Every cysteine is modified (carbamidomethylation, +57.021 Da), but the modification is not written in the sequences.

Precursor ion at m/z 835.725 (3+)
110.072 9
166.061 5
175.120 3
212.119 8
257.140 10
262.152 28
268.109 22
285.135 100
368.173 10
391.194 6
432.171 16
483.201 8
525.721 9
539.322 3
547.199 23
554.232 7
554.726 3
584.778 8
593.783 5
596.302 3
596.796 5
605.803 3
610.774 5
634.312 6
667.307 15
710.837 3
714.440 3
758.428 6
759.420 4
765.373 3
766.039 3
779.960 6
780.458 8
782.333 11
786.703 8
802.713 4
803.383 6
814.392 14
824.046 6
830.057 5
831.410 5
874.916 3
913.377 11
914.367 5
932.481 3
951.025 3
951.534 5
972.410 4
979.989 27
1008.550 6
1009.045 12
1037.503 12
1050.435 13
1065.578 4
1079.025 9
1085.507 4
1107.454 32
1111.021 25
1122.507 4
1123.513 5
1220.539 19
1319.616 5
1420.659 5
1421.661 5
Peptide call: FHM(ox)DPLSGAITVIGHMDFEESR
Confidence in the match: 99%
Monoisotopic mass: 2504.1464 Da
Share of listed intensity explained: 77%
Precursor neutral mass: 2504.153 Da
Stretches of unproven order: P5-L6, G8-I10, F18-E19
Peak assignments: 110.072: Imm-H | 175.120: y1 | 257.140: a2 | 262.152: y2 | 285.135: b2 | 368.173: b3-CH4SO | 391.194: y3 | 432.171: b3 | 483.201: b4-CH4SO | 525.721: y8²⁺ | 539.322: internal PLSGAI | 547.199: b4 | 554.232: y9²⁺ | 584.778: b11-H2O²⁺ | 593.783: b11²⁺ | 610.774: y10²⁺ | 634.312: b12-H2O²⁺ | 667.307: y5 | 710.837: y12²⁺ | 782.333: y6 | 786.703: y21³⁺ | 814.392: parent-CH4SO³⁺ | 830.057: parent-NH3³⁺ | 831.410: y15²⁺ | 874.916: y16²⁺ | 913.377: y7 | 979.989: y18²⁺ | 1037.503: y19²⁺ | 1050.435: y8 | 1079.025: y20-CH4SO²⁺ | 1085.507: b10 | 1107.454: y9 | 1111.021: y20²⁺ | 1122.507: b20²⁺ | 1220.539: y10 | 1319.616: y11 | 1420.659: y12 | 1421.661: y12 isotope

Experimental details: Species sampled: Homo sapiens. Digestion was done with trypsin. Which fragmentation method? HCD.